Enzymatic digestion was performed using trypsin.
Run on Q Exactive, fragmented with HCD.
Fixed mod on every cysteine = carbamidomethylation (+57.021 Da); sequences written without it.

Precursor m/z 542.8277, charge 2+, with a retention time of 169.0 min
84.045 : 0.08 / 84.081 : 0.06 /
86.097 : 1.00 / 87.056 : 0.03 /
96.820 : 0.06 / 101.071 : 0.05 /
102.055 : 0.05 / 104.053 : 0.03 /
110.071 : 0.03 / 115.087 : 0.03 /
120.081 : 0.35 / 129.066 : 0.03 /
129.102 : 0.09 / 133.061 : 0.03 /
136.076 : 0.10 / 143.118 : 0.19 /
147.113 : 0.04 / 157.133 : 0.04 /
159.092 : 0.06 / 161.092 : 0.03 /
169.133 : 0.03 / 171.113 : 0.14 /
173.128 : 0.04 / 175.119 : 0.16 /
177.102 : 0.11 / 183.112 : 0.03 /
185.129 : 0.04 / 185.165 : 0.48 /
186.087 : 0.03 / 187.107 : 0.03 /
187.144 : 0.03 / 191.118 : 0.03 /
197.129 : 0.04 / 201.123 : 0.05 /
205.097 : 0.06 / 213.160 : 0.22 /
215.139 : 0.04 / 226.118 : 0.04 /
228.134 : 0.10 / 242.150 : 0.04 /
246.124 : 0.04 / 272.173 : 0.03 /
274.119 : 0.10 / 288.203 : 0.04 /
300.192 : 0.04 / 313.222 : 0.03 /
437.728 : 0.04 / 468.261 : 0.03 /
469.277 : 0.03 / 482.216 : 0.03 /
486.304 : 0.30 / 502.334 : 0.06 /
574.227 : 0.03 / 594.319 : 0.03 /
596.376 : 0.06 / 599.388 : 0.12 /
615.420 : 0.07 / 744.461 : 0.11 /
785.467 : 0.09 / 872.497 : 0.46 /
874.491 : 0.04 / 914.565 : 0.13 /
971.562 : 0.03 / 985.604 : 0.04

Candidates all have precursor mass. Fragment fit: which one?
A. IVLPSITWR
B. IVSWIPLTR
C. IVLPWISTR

Answer: B
Number of matched b and y ions: 4 for A, 8 for B and 4 for C.

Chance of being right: 99%
Ion assignments: 86.10 is imm L/I | 159.09 is imm W | 175.12 is y1 | 185.17 is a2 | 187.11 is internal VS | 187.14 is internal LT-28 | 197.13 is internal LT-18 | 213.16 is b2 | 215.14 is internal LT | 246.12 is internal SW-28 | 274.12 is internal SW | 300.19 is b3 | 468.26 is b4-18 | 469.28 is y4-17 | 486.30 is y4 | 599.39 is y5 | 785.47 is y6 | 872.50 is y7 | 971.56 is y8